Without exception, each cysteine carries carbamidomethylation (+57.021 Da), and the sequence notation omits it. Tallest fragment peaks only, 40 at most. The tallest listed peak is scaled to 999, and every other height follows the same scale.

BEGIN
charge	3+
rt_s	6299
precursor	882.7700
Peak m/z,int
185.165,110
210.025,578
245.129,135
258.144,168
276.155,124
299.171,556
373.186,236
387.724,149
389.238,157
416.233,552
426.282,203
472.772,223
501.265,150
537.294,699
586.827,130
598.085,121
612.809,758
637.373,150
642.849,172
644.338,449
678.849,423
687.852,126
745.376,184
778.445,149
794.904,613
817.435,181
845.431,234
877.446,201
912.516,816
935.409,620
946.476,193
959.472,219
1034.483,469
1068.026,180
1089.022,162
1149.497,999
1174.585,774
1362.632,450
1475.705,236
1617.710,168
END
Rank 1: VAQLTGKDVPFQNVDVCDEAALEK (confidence 90%)
Modifications: only the fixed ones
Molecular formula: C114H184N30O40S
Theoretical neutral mass: 2645.3007 Da
Explained intensity: 43%
Cleavages seen: 8 of 23
Taxon: Caenorhabditis elegans
Observed mass: 2645.288 Da
Order taken from the database: V1-Q3, L4-V9, P10-Q12, N13-V14, C17-A21, E23-K24
Labelled peaks:
1149.497  y10
912.516  b9
1174.585  y21²⁺
935.409  y8
299.171  b3
1034.483  y9
1362.632  y12
373.186  internal PFQ
642.849  b12²⁺
258.144  y2-H2O
389.238  y3
245.129  internal PF
276.155  y2

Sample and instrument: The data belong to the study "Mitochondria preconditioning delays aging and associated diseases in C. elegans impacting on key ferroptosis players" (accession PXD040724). The sample under study is from Caenorhabditis elegans. Sample details: material: whole worms; extract: tryptic digest of worm lysate. Cleavage enzyme: trypsin. Data acquired on Q Exactive.